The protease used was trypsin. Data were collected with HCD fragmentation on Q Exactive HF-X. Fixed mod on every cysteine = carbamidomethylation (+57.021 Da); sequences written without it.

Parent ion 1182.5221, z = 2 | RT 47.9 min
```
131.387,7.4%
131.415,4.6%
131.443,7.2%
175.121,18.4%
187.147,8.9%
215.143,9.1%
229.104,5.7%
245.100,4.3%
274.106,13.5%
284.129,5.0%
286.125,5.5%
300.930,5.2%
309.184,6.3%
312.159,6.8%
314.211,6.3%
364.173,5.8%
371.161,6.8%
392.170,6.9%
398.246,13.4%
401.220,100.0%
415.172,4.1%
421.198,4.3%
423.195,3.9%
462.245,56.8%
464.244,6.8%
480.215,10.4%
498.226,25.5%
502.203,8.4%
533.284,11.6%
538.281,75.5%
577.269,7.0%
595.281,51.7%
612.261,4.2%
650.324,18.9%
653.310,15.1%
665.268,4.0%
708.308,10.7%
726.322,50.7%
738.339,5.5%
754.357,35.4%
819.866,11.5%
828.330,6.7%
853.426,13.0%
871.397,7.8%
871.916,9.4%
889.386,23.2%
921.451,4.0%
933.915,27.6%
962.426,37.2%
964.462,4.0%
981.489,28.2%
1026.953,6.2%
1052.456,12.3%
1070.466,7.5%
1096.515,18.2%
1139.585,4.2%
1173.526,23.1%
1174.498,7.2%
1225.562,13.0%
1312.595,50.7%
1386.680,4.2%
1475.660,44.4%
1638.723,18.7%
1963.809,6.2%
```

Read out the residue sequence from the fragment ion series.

Neutral precursor mass: 2363.030 Da, from m/z 1182.5221 at charge 2+.

The y ladder begins at 19.018 (water plus a proton) and is read from the C-terminus:
y1 175.121: +156.103 = R
y3 401.220: +226.099 = perhaps E + P (order unknown)
y4 538.281: +137.061 = H
y5 653.310: +115.029 = D
y6 754.357: +101.047 = T
y7 853.426: +99.069 = V
y8 981.489: +128.063 = Q
y9 1096.515: +115.026 = D
y10 1225.562: +129.047 = E
y11 1312.595: +87.033 = S
y12 1475.660: +163.065 = Y
y13 1638.723: +163.063 = Y
From: last y ion; to: whole peptide (MH+); difference: 725.31 = residues left unassigned

Stepping through the b ions from the N-terminus, beginning from a proton (1.007):
b 312.159: +311.152 = residues left unassigned
b 498.226: +186.067 = perhaps W, or A + D, or E + G (order unknown)
b 595.281: +97.055 = P
b 726.322: +131.041 = M
b 889.386: +163.064 = Y
b 1052.456: +163.070 = Y

Combined: <311.152><186.067>PMYYSEDQVTDH<226.099>R. These steps give only the mass of each gap.

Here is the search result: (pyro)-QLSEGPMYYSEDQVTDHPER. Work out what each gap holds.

311.152 = (pyro)-QLS (calculated 311.148)
186.067 = EG (calculated 186.064)
226.099 = PE (calculated 226.095)
Calculated mass 2363.001 Da; observed 2363.030 Da.

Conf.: high
Peak labels:
| m/z | ion |
|---|---|
| 175.121 | y1 |
| 229.104 | int(PM) |
| 274.106 | int(SEG) |
| 284.129 | int(EGP) |
| 286.125 | int(GPM) |
| 312.159 | b3 |
| 371.161 | int(SEGP) |
| 392.170 | int(PMY) |
| 401.220 | y3 |
| 415.172 | int(EGPM) |
| 423.195 | b4-H2O |
| 480.215 | b5-H2O |
| 498.226 | b5 |
| 538.281 | y4 |
| 577.269 | b6-H2O |
| 595.281 | b6 |
| 653.310 | y5 |
| 708.308 | b7-H2O |
| 726.322 | b7 |
| 738.339 | y12++ |
| 754.357 | y6 |
| 819.866 | y13++ |
| 853.426 | y7 |
| 889.386 | b8 |
| 933.915 | y15++ |
| 962.426 | y16++ |
| 964.462 | y8-NH3 |
| 981.489 | y8 |
| 1026.953 | y17++ |
| 1052.456 | b9 |
| 1070.466 | y18++ |
| 1096.515 | y9 |
| 1173.526 | prec-H2O++ |
| 1225.562 | y10 |
| 1312.595 | y11 |
| 1475.660 | y12 |
| 1638.723 | y13 |